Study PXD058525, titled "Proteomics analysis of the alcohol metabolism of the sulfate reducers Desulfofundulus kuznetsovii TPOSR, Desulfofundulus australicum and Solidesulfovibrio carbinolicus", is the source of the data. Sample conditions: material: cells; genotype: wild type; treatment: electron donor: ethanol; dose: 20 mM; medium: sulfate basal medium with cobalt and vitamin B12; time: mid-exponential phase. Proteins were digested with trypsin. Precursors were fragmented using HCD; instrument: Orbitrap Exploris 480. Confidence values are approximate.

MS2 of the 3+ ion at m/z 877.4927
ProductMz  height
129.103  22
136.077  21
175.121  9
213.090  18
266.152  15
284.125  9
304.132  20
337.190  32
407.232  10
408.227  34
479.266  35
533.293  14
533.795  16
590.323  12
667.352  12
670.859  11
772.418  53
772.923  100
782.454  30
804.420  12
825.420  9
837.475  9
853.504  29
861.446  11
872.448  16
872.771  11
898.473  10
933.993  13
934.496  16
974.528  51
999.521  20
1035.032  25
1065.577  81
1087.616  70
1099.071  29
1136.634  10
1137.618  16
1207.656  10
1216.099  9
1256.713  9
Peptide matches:
  IHPVDLDALLPPAAAAPDAPALTQPR	highly likely
Mods: none
Error: +12.7 ppm
Matched intensity: 54%
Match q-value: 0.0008
Protein match: Histidine kinase (C3Y92_01650, A0A4P6HG38)
Residues: 248-273
Residues the ladder does not order: I1-A8, P11-A14, P17-D18, P20-P25
Annotation:
| m/z | ion |
|---|---|
| 1065.577 | y10 |
| 1087.616 | b10 |
| 772.418 | y16++ |
| 974.528 | b9 |
| 479.266 | internal PPAAAA |
| 408.227 | internal PPAAA |
| 337.190 | internal PPAA |
| 782.454 | y7 |
| 853.504 | y8 |
| 533.795 | y10++ isotope |
| 266.152 | internal PPA |
| 533.293 | y10++ |
| 861.446 | b8 |
| 1136.634 | y11 |
| 1207.656 | y12 |
| 175.121 | y1 |
| 284.125 | internal APD |